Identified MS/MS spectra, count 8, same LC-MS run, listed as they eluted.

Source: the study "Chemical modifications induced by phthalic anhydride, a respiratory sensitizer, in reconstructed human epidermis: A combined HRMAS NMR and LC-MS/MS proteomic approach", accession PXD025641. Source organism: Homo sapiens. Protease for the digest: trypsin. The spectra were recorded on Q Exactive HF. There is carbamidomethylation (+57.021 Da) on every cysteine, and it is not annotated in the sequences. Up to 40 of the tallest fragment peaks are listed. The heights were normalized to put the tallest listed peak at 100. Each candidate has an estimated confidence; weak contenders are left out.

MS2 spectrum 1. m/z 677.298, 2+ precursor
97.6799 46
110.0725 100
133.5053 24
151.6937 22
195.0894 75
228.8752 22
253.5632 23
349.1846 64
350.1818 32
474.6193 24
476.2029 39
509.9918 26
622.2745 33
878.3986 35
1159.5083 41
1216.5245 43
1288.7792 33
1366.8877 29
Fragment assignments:
mz,ion
110.0725,H immonium
195.0894,b2
349.1846,y3
476.2029,b5
622.2745,y6
878.3986,y8
1159.5083,y11
1216.5245,y12
Rank 1: HGSGHQQSADSSR (0.90)
PTMs: none; Formula: C51H80N22O22; Order taken from the database: S3-H5, S8-D10, S11-R13

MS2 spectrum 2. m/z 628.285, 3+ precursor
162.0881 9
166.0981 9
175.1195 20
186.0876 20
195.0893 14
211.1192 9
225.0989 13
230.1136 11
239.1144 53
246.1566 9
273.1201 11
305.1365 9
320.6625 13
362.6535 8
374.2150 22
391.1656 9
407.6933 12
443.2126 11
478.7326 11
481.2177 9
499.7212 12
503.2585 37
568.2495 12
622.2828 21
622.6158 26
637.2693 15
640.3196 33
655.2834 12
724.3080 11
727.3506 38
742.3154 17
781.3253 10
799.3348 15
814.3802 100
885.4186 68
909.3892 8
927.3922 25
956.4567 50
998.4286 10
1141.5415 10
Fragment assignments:
mz,ion
175.1195,y1
186.0876,internal-GQ
211.1192,a2
225.0989,internal-SH
230.1136,internal-TQ
239.1144,b2
246.1566,y2
273.1201,internal-SGQ
320.6625,y5++
362.6535,b7-H2O++
374.2150,y3
391.1656,b8-H2O++
407.6933,y7++
443.2126,y8++
478.7326,y9++
481.2177,b4
499.7212,b10++
503.2585,y4
568.2495,b5
622.2828,prec-H2O+++
622.6158,prec-NH3+++
637.2693,b6-H2O
640.3196,y5
655.2834,b6
724.3080,b7-H2O
727.3506,y6
742.3154,b7
781.3253,b8-H2O
799.3348,b8
814.3802,y7
885.4186,y8
909.3892,b9-H2O
927.3922,b9
956.4567,y9
998.4286,b10
1141.5415,y11
Rank 1: HTQNSSSGQAASSHEQAR (0.99)
PTMs: none; Formula: C72H115N29O31; Order taken from the database: H1-T2, Q3-N4

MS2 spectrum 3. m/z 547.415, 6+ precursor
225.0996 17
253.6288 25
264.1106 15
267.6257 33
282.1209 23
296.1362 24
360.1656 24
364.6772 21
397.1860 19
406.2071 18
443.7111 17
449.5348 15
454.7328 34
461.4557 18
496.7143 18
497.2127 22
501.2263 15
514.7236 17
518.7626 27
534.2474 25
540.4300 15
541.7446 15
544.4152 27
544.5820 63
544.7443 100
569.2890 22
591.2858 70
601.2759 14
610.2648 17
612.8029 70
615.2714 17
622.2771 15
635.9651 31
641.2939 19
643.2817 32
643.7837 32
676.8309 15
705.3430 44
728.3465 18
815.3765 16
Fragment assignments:
mz,ion
225.0996,internal-HS
264.1106,internal-SGH-H2O
267.6257,b5++
282.1209,internal-SGH
296.1362,b3
360.1656,b7++
397.1860,b4
454.7328,y9++
496.7143,b10++
497.2127,b10++ isotope
518.7626,y10++
534.2474,b5
544.4152,prec-H2O^6
544.5820,prec-NH3^6
544.7443,prec-NH3^6 isotope
569.2890,y11++
610.2648,b13-H2O++
612.8029,y12++
635.9651,y19+++
643.2817,b20+++
676.8309,y13++
705.3430,y14++
Rank 1: HGTTHGQTGDTSGHSQSGHGQSTQSGSSTTGRR (0.90)
PTMs: none; Formula: C125H199N51O54; Order taken from the database: H1-T3, G6-Q7, T8-D10, T11-H14, S15-H19, S25-R33

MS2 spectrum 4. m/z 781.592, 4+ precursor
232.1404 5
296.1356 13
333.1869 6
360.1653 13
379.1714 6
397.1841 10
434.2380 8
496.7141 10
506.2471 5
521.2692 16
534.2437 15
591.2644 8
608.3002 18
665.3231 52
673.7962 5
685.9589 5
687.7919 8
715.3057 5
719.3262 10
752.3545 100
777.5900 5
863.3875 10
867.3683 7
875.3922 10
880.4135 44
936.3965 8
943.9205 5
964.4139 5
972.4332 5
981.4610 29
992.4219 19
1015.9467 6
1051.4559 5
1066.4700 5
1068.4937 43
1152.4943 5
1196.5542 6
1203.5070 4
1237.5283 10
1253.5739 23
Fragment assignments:
mz,ion
232.1404,y2
296.1356,b3
333.1869,y3
360.1653,b7++
379.1714,b4-H2O
397.1841,b4
434.2380,y4
496.7141,b10++
506.2471,a5
521.2692,y5
534.2437,b5
591.2644,b6
608.3002,y6
665.3231,y7
685.9589,b21+++
687.7919,b14++
719.3262,b7
752.3545,y8
863.3875,y9-NH3
867.3683,b18++
875.3922,y18++
880.4135,y9
943.9205,y19++
964.4139,b20++
972.4332,y20++
981.4610,y10
992.4219,b10
1015.9467,y21++
1066.4700,y22++
1068.4937,y11
1152.4943,y24++
1196.5542,y12
1237.5283,b13
1253.5739,y13
Rank 1: HGTTHGQTGDTSGHSQSGHGQSTQSGSSTTGR (0.99)
PTMs: none; Formula: C119H187N47O53; Order taken from the database: H1-T3, G9-D10, S15-G18, G31-R32

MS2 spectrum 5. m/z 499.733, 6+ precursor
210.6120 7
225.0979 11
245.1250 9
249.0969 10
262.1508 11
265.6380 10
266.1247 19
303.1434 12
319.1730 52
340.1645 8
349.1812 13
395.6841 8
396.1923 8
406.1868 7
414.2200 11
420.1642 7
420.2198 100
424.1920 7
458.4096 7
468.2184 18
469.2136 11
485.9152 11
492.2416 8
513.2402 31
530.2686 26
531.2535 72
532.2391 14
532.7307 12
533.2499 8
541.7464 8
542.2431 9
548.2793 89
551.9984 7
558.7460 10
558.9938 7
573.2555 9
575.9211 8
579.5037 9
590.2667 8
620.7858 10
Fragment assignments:
mz,ion
210.6120,y4++
225.0979,internal-SH
245.1250,y2-NH3
249.0969,b2-NH3
262.1508,y2
265.6380,y5-H2O++
266.1247,b2
303.1434,b5++
319.1730,y3
340.1645,internal-TTH
395.6841,b7++
420.2198,y4
424.1920,internal-THGQ
468.2184,b4
530.2686,y5-H2O
531.2535,y5-NH3
548.2793,y5
575.9211,b16+++
Rank 1: HQTTHGQTGDTTEHGHPSHGQTIQTGSR (0.90)
PTMs: none; Formula: C120H185N45O46; Order taken from the database: H1-Q2, G6-Q7, T8-H16, P17-I23, S27-R28

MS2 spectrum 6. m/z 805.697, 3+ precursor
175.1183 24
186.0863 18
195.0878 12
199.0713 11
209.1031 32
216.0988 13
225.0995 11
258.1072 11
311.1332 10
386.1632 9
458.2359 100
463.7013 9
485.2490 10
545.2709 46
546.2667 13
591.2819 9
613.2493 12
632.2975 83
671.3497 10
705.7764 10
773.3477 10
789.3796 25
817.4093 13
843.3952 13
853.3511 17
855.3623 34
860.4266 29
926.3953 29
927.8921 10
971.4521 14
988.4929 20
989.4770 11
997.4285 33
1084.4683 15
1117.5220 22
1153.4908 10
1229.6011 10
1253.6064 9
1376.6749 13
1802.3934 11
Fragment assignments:
mz,ion
175.1183,y1
186.0863,internal-GQ
209.1031,b2
216.0988,internal-SQ
258.1072,internal-QE
458.2359,y4
463.7013,b10++
485.2490,y9-H2O++
545.2709,y5
613.2493,b6
632.2975,y6
855.3623,b9
926.3953,b10
997.4285,b11
1084.4683,b12
1153.4908,b13-H2O
Rank 1: HAETSSGGQAASSQEQARSSPGER (0.90)
PTMs: none; Formula: C93H151N35O41; Order taken from the database: H1-A2, E3-S6, G7-Q9, S13-R18, P21-E23

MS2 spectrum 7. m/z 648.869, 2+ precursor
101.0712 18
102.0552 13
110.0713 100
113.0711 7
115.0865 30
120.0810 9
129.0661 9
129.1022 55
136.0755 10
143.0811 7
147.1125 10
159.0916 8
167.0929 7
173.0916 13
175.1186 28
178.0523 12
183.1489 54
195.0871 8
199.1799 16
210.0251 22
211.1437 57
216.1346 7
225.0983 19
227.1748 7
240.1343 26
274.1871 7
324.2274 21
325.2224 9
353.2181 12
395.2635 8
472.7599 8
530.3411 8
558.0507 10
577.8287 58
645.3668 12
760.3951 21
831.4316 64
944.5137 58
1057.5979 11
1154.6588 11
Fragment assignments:
mz,ion
115.0865,a2
143.0811,b2
175.1186,y1
183.1489,internal-PL-CO
199.1799,internal-LL-CO
211.1437,internal-PL
227.1748,internal-LL
240.1343,b3
324.2274,internal-PLL
325.2224,a4
353.2181,b4
395.2635,internal-APLL
472.7599,y8++
530.3411,y4
577.8287,y10++
645.3668,y5
760.3951,y6
831.4316,y7
944.5137,y8
1057.5979,y9
1154.6588,y10
Rank 1: AAPLLADDNKLR (0.99)
PTMs: none; Formula: C56H97N17O18; Order taken from the database: N9-L11

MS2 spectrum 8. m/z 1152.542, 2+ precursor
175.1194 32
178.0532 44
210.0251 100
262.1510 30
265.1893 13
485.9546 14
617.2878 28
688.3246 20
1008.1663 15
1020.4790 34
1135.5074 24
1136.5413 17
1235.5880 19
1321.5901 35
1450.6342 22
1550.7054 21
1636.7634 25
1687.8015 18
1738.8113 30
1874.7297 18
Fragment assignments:
mz,ion
175.1194,y1
262.1510,y2
617.2878,y5
688.3246,y6
1020.4790,y9
1135.5074,y10
1321.5901,y12
1450.6342,y13
1636.7634,y15
1687.8015,b15
Rank 1: KFYQTSVESVDFANAPEESR (0.90)
PTMs: none; Formula: C101H150N26O36; Order taken from the database: K1-T5, S6-V7, S9-V10, F12-N14, P16-E18